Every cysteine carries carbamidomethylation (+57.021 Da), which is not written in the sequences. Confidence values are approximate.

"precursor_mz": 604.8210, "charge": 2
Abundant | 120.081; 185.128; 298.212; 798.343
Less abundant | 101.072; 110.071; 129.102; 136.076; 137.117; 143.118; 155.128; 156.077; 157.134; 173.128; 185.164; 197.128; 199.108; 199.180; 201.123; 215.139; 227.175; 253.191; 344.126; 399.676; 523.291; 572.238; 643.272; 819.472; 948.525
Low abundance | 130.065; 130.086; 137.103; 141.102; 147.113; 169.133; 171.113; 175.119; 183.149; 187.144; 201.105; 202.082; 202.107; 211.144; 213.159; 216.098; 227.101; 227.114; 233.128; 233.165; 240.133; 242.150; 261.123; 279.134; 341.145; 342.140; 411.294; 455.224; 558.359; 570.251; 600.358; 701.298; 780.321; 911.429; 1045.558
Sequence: AILLPMDLDAH
Estimated probability: 99%
Calculated mass: 1207.6271 Da; Explained intensity: 50%; Bond coverage: 9 of 10; Protein: Inositol 1,4,5-trisphosphate-gated calcium channel ITPR3 (ITPR3, Q14573); Location: 1537-1547; Organism: Homo sapiens; Measured neutral mass: 1207.627 Da; Residues the ladder does not order: A1-I2
Fragment assignments: [(185.13, "b(2)"), (298.21, "b(3)"), (798.34, "y(7)"), (157.13, "a(2)"), (399.68, "y(7)++"), (199.18, "int IL-CO"), (227.18, "int IL"), (110.07, "Imm-H"), (572.24, "int PMDLD"), (156.08, "y(1)"), (344.13, "int PMD"), (643.27, "int PMDLDA"), (227.11, "y(2)"), (183.15, "int LP-CO"), (342.14, "y(3)"), (411.29, "b(4)"), (211.14, "int LP"), (701.30, "y(6)"), (570.25, "y(5)"), (911.43, "y(8)"), (455.22, "y(4)")]

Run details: The sample was sourced from Homo sapiens. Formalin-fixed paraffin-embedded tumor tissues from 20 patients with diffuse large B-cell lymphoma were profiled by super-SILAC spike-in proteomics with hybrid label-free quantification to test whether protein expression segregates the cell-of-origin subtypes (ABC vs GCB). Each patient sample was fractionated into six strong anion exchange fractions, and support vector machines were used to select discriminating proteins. Recorded for this sample: material: formalin-fixed paraffin-embedded tumor tissue; clinical group: diffuse large B-cell lymphoma; mixed: patient tumor and super-SILAC cell line standard; extract: tryptic peptides, strong anion exchange fractionation. Precursors were fragmented using HCD.